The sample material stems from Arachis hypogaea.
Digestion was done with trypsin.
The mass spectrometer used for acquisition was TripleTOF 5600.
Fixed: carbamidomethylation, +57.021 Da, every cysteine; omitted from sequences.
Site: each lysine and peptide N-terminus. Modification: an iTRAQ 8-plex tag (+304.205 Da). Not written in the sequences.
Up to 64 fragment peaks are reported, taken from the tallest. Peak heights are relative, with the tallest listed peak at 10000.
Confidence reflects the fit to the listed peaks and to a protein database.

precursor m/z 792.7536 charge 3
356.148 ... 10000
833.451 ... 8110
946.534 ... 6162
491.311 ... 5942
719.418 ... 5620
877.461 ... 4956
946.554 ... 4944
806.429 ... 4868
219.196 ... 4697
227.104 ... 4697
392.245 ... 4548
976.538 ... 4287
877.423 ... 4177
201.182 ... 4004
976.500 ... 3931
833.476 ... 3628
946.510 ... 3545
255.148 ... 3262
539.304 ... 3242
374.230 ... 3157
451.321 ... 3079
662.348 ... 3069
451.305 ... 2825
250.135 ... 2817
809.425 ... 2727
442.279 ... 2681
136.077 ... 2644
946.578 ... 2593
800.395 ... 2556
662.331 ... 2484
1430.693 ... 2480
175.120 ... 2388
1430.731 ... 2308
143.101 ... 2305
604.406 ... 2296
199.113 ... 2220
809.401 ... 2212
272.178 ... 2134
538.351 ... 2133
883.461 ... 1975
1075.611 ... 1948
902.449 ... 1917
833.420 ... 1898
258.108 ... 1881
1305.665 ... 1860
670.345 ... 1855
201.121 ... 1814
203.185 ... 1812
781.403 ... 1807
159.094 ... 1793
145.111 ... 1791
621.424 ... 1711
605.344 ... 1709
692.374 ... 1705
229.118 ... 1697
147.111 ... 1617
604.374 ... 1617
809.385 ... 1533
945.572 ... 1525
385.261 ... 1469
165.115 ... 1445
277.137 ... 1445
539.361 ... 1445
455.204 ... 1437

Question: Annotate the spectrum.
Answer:
m/z 175.120: y1+ +R
m/z 272.178: y2+ +P
m/z 385.261: y3+ +L
m/z 442.279: y4+ +G
m/z 605.344: y5+ +Y
m/z 692.374: y6+ +S
m/z 806.429: y7+ +N
m/z 877.461: y8+ +A
m/z 976.538: y9+ +V
m/z 1075.611: y10+ +V
m/z 1430.731: y13+ +PEE
m/z 392.245: b1+ +S
m/z 491.311: b2+ +V
m/z 604.406: b3+ +I
m/z 719.418: b4+ +D
m/z 833.476: b5+ +N
m/z 946.554: b6+ +L
m/z 255.148: y2-NH3+
m/z 356.148: internal-PEE
m/z 136.077: imm. Y

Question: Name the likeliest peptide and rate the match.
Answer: SVIDNLPEEVVANSYGLPR (99%)

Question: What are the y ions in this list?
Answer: y1, y2, y3, y4, y5, y6, y7, y8, y9, y10 and y13.

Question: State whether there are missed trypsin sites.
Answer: Missed cleavages: none.

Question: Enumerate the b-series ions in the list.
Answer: b1, b2, b3, b4, b5 and b6.